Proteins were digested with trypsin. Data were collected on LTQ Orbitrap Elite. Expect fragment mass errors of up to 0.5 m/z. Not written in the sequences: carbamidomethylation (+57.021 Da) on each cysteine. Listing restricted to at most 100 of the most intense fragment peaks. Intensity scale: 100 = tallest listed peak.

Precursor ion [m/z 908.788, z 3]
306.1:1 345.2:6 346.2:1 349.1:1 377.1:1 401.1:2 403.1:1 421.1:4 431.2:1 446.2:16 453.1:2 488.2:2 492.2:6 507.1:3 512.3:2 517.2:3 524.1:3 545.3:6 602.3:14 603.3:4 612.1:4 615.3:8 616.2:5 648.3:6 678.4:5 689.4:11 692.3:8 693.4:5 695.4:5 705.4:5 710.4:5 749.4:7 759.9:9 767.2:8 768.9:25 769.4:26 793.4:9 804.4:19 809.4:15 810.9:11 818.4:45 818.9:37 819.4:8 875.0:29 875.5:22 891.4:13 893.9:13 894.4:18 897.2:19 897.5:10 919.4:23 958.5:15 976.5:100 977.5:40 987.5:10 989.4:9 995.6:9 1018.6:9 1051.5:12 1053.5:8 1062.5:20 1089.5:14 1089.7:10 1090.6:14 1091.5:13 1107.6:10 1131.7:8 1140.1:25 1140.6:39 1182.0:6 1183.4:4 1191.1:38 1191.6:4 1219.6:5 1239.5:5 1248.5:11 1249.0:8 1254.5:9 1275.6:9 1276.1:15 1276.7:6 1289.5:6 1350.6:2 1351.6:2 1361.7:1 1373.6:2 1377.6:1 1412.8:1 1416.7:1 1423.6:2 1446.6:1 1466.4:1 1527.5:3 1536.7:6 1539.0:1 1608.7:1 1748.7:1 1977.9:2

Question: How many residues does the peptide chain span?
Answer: Length: 25 residues.

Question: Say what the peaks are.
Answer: 976.5 [y10]; 818.4 [b14^2]; 977.5 [y10 13C]; 1191.1 [b22^2]; 875.0 [b15^2]; 1140.1 [b21^2]; 768.9 [b13^2]; 919.4 [y9]; 804.4 [y8]; 894.4 [b16-H2O^2]; 446.2 [y4]; 958.5 [y10-H2O]; 809.4 [b14-H2O^2]; 1089.5 [y11]; 602.3 [y6]; 891.4 [y17^2]; 689.4 [y7]; 1275.6 [b24^2]; 1018.6 [b18^2]; 759.9 [b13-H2O^2]; 545.3 [y5]; 1536.7 [b13]; 345.2 [y3]; 1219.6 [b23^2]; 603.3 [y6 13C]; 1191.6 [y22^2]

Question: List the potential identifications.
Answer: ENVTVVWDHVVEEVLGDDSGVTGLR
How sure: near certain
Also possible: n/a

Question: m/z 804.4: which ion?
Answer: What appears at m/z 804.4 is y8, namely the last 8 residues (DSGVTGLR), charge 1+.

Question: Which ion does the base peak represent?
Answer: m/z 976.5, ion y10, the last 10 residues (GDDSGVTGLR), charge 1+.